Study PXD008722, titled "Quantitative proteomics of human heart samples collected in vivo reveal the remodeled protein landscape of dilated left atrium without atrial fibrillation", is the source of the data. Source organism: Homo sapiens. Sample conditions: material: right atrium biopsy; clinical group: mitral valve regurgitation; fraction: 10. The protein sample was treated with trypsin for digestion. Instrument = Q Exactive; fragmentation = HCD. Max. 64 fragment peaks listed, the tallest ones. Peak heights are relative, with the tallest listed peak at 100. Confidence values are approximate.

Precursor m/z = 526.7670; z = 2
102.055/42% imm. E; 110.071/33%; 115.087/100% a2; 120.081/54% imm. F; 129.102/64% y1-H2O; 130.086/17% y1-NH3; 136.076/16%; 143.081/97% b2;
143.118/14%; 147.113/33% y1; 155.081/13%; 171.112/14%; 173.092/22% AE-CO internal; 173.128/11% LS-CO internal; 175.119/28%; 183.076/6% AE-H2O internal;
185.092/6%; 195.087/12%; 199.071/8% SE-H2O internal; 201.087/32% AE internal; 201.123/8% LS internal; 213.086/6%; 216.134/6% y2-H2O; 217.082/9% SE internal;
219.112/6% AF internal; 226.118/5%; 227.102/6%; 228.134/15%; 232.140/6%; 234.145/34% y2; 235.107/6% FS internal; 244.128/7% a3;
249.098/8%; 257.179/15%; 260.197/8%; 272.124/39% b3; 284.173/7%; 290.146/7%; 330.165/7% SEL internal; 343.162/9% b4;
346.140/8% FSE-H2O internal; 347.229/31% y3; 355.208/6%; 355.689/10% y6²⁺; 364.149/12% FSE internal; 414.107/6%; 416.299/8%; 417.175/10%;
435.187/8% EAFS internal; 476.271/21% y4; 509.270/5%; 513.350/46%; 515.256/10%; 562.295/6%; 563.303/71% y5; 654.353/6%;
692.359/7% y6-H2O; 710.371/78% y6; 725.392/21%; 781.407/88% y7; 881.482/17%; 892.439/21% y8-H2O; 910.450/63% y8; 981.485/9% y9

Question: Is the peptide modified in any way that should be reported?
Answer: Negative.

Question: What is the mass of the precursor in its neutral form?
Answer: In daltons, 1051.519, from (m/z − 1.00728) × 2.

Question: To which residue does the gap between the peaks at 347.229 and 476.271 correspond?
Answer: Spacing 129.042 -> glutamate (E), residue mass 129.043.

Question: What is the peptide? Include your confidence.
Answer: AAEAFSELSK
Estimated probability: 0.99

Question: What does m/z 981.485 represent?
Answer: The peak at m/z 981.485 is the ion y9, which here means the last 9 residues (AEAFSELSK), charge 1+.

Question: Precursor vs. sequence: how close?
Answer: The expected m/z is 526.7666, making the error +0.8 ppm.

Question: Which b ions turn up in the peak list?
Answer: b2, b3 and b4.